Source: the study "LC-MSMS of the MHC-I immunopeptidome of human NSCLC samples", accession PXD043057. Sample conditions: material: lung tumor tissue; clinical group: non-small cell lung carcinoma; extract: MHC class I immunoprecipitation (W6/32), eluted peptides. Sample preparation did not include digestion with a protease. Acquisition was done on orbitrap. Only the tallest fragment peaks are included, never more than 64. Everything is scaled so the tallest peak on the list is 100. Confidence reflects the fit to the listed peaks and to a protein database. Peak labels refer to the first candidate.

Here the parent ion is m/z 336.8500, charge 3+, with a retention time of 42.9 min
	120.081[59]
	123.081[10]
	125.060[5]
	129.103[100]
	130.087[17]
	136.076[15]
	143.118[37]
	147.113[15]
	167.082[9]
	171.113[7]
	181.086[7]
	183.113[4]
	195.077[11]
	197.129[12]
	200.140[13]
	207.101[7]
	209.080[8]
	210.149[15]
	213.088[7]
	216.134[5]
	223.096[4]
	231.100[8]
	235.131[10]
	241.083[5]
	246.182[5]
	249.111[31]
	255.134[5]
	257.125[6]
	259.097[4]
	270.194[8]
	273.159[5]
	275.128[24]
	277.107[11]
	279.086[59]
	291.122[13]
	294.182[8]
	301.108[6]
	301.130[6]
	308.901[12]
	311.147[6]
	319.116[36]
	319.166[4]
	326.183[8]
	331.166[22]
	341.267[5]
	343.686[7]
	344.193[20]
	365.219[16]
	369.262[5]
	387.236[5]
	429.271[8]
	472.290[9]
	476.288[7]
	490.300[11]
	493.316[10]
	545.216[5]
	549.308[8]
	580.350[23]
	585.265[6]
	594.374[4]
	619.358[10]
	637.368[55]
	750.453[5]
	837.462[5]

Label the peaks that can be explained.
120.081 (immonium F); 183.113 (y(3)(2+)); 231.100 (a(2)); 241.083 (b(2)-H2O); 259.097 (b(2)); 273.159 (internal GSK); 294.182 (y(2)); 344.193 (internal GSKA); 365.219 (y(3)); 476.288 (y(4)-NH3); 493.316 (y(4)); 580.350 (y(5)); 619.358 (y(6)-H2O); 637.368 (y(6)); 750.453 (y(7))

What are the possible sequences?
EELGSKAKF
Estimated probability: 0.99